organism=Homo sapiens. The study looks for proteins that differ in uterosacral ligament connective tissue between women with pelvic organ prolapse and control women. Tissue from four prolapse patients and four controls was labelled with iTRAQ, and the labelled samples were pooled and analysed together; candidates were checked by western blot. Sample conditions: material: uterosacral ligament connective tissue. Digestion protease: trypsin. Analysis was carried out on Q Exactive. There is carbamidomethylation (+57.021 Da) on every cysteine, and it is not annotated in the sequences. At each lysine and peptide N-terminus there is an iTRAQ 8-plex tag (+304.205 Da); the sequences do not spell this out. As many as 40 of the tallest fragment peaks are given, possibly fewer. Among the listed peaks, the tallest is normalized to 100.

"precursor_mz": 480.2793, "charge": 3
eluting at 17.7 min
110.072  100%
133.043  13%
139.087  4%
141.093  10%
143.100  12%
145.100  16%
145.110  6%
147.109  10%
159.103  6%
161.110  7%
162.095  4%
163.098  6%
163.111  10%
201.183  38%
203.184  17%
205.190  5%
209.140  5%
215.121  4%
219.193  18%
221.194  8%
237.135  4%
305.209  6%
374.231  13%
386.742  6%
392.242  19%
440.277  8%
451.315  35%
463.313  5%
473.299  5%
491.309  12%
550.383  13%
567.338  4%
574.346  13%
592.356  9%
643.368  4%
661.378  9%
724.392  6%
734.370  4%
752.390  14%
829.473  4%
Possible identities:
  SVTCHVK (very high)
Modified residues: only the fixed ones; Theoretical neutral mass: 1437.8223 Da; Matched intensity: 53%; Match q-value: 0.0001; Measured neutral mass: 1437.816 Da
What each peak is:
110.072  100% H immonium
133.043  13% C(cam) immonium
139.087  4% ?
141.093  10% ?
143.100  12% ?
145.100  16% ?
145.110  6% ?
147.109  10% ?
159.103  6% ?
161.110  7% ?
162.095  4% ?
163.098  6% ?
163.111  10% ?
201.183  38% ?
203.184  17% ?
205.190  5% ?
209.140  5% int HV-CO
215.121  4% ?
219.193  18% ?
221.194  8% ?
237.135  4% int HV
305.209  6% cleaved tag
374.231  13% ?
386.742  6% ?
392.242  19% b1
440.277  8% ?
451.315  35% y1
463.313  5% a2
473.299  5% b2-H2O
491.309  12% b2
550.383  13% y2
567.338  4% ?
574.346  13% b3-H2O
592.356  9% b3
643.368  4% ?
661.378  9% ?
724.392  6% a4
734.370  4% b4-H2O
752.390  14% b4
829.473  4% ?